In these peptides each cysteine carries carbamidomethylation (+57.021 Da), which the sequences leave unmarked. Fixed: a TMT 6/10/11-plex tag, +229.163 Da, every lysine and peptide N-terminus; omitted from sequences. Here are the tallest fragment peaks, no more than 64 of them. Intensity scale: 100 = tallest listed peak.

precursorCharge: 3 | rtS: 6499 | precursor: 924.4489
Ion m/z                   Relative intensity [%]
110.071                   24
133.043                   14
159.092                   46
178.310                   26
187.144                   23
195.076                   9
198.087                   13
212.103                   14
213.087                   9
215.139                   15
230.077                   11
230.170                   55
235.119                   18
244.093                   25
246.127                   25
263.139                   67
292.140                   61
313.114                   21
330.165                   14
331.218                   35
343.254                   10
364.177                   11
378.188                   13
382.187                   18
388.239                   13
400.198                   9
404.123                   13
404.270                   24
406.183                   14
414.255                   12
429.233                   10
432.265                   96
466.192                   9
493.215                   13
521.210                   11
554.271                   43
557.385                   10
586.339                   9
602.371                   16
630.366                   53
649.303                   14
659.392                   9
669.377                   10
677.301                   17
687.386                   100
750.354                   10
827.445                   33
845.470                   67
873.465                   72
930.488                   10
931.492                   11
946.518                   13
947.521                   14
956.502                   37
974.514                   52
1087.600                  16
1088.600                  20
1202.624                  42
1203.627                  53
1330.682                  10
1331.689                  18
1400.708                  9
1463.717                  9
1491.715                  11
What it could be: {"TTPTGWTLDQCIQTGVDNPGHPF": "99%"}
Cleavages seen: 12 of 22 | Source protein: Creatine kinase U-type, mitochondrial (Ckmt1, P30275)
Annotated peaks:
m/z 110.071: H immonium
m/z 133.043: C(cam) immonium
m/z 159.092: W immonium
m/z 187.144: internal-TL-28
m/z 212.103: internal-NP
m/z 215.139: internal-TL
m/z 230.077: internal-DN
m/z 230.170: tag ion
m/z 235.119: internal-HP
m/z 244.093: internal-DQ
m/z 263.139: y2
m/z 292.140: internal-PGH
m/z 330.165: internal-TLD
m/z 331.218: b1
m/z 382.187: y3-18
m/z 400.198: y3
m/z 404.123: internal-DQC
m/z 404.270: a2
m/z 406.183: internal-NPGH
m/z 414.255: b2-18
m/z 432.265: b2
m/z 554.271: y5
m/z 602.371: a4
m/z 630.366: b4
m/z 659.392: a5
m/z 669.377: b5-18
m/z 687.386: b5
m/z 845.470: a6
m/z 873.465: b6
m/z 946.518: a7
m/z 947.521: a7 isotope
m/z 956.502: b7-18
m/z 974.514: b7
m/z 1087.600: b8
m/z 1088.600: b8 isotope
m/z 1202.624: b9
m/z 1203.627: b9 isotope
m/z 1330.682: b10

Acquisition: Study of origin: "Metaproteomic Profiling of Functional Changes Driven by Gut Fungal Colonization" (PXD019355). The sample comes from Mus musculus. Jejunal tissue lysed by bead-beating, trypsin digested, TMT 6-plex labelled, C18 nanoLC 120 min gradient, Orbitrap Fusion Lumos with MS2 and MS3 (SPS) acquisition. Recorded for this sample: material: jejunal tissue. Cleaved with trypsin. MS instrument: Orbitrap Fusion Lumos | fragmentation: HCD.